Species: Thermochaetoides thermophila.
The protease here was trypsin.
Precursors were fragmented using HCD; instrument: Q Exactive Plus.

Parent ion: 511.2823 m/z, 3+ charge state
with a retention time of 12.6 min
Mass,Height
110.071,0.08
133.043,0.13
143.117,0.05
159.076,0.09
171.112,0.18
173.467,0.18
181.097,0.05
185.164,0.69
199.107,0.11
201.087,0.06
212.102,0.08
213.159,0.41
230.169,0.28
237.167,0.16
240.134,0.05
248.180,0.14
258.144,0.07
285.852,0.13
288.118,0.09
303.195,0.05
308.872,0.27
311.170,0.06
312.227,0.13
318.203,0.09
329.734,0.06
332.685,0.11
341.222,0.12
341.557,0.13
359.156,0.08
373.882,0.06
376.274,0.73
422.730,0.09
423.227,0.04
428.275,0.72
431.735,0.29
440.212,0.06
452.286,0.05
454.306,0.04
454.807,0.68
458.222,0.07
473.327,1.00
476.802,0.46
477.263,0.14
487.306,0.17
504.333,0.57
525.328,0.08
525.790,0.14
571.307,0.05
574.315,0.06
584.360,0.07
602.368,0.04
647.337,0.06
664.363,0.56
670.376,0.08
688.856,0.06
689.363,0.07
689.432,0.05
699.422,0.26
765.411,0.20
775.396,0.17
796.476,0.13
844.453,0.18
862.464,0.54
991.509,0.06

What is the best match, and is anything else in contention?
LVVASAEPTC[+57.0215]QK[+229.1629] - near certain

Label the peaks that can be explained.
  133.04 imm(C(cam))
  143.12 int. VA-CO
  159.08 int. AS
  171.11 int. VA
  181.10 int. PT-H2O
  185.16 a2
  199.11 int. PT
  201.09 int. AE
  213.16 b2
  230.17 tag ion
  240.13 int. VAS-H2O
  258.14 int. VAS
  288.12 int. SAE
  312.23 b3
  332.69 y3++
  359.16 int. ASAE
  376.27 y1
  422.73 y5-H2O++
  423.23 y5-NH3++
  431.74 y5++
  452.29 b5-H2O
  487.31 y2-NH3
  504.33 y2
  647.34 y3-NH3
  664.36 y3
  670.38 b7
  765.41 y4
  844.45 y5-H2O
  862.46 y5
  991.51 y6

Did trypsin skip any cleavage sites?
None were missed.

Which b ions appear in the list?
b2, b3 and b7.

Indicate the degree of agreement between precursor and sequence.
Error in ppm: -1.8 (calculated m/z 511.2832).